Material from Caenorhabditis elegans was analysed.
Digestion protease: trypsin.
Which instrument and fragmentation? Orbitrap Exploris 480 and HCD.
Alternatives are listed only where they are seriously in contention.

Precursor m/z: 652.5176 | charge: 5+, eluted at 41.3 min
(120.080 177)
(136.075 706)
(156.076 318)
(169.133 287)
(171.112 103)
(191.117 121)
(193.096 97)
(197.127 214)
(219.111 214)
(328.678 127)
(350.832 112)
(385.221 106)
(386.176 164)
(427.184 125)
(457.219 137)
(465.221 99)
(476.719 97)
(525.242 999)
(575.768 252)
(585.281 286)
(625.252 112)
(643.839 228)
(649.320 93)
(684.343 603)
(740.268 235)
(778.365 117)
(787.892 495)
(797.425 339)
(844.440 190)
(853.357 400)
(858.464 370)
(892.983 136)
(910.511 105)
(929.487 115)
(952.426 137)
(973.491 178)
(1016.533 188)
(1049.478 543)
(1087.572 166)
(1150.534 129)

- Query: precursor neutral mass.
  Subtract 1.00728 from the m/z and multiply the result by 5: 3257.552 Da.

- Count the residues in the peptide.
  Residues: 29.

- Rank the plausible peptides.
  {"TFHAQVIIMNHPGQISNGYTPVLDC[Carbamidomethyl]HTAH": 0.99}

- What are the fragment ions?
  120.080 is imm. F | 136.075 is imm. Y | 156.076 is y1 | 169.133 is internal PV-CO | 197.127 is internal PV | 386.176 is b3 | 427.184 is y7^2 | 457.219 is b4 | 465.221 is y4 | 476.719 is y8^2 | 525.242 is y9^2 | 575.768 is y10^2 | 585.281 is b5 | 625.252 is y5 | 649.320 is b18^3 | 684.343 is b6 | 740.268 is y6 | 787.892 is b14^2 | 797.425 is b7 | 844.440 is b15^2 | 853.357 is y7 | 910.511 is b8 | 952.426 is y8 | 973.491 is b18^2 | 1049.478 is y9 | 1150.534 is y10